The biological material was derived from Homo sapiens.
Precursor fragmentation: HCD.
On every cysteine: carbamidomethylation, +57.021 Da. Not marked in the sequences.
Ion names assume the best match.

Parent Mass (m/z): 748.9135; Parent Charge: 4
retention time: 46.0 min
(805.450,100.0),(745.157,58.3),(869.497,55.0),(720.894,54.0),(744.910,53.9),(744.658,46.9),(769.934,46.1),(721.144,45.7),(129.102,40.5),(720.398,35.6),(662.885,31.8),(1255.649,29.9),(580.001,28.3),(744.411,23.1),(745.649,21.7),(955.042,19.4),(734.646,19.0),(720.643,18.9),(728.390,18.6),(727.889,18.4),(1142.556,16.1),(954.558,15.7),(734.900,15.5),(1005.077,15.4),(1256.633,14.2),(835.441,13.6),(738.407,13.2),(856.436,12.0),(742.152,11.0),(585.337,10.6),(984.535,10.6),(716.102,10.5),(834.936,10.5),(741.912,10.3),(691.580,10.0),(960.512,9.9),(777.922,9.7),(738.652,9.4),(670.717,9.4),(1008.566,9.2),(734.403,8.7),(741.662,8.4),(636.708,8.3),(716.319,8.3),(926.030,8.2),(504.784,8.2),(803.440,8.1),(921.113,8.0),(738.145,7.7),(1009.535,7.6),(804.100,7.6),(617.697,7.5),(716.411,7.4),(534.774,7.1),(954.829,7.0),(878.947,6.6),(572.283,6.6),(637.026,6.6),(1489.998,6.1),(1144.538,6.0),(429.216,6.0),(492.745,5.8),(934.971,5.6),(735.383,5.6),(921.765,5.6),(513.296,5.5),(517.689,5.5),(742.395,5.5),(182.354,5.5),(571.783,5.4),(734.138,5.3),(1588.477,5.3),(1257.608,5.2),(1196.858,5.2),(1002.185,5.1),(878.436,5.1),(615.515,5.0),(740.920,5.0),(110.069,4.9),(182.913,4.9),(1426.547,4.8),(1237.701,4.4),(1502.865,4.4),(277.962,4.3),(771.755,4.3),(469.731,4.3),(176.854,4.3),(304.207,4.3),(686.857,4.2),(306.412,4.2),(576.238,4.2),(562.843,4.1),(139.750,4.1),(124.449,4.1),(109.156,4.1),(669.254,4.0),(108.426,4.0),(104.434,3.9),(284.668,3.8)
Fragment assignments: 805.45 y15++; 745.16 precursor-NH3++++ M+2; 869.50 y16++; 720.89 y13++ M+1; 744.91 precursor-NH3++++ M+1; 744.66 precursor-NH3++++; 769.93 y14++; 129.10 a1+; 720.40 y13++; 662.89 y12++; 1255.65 b11+; 580.00 y16+++; 744.41 precursor-H2O++++; 728.39 b13++ M+1; 727.89 b13++; 1142.56 b10+; 954.56 y18++; 1005.08 y19++; 835.44 b15++ M+1; 856.44 b7+; 984.54 b18++; 834.94 b15++; 1008.57 y9-NH3+; 636.71 y18+++; 926.03 y17++; 504.78 y9-NH3++; 617.70 y17+++; 572.28 b10++ M+1; 492.75 b8++; 513.30 y9++; 571.78 b10++
ID: (+43.01)-ISVREPMQTGIKAVDSLVPIGRGQREL (0.90)
Share of listed intensity explained: 60%
From protein: ATP synthase F(1) complex subunit alpha, mitochondrial (ATP5F1A, P25705)
Residues: 183-209
Measured neutral mass: 2991.625 Da
Residues the ladder does not order: I1-M7, S16-V18, P19-L27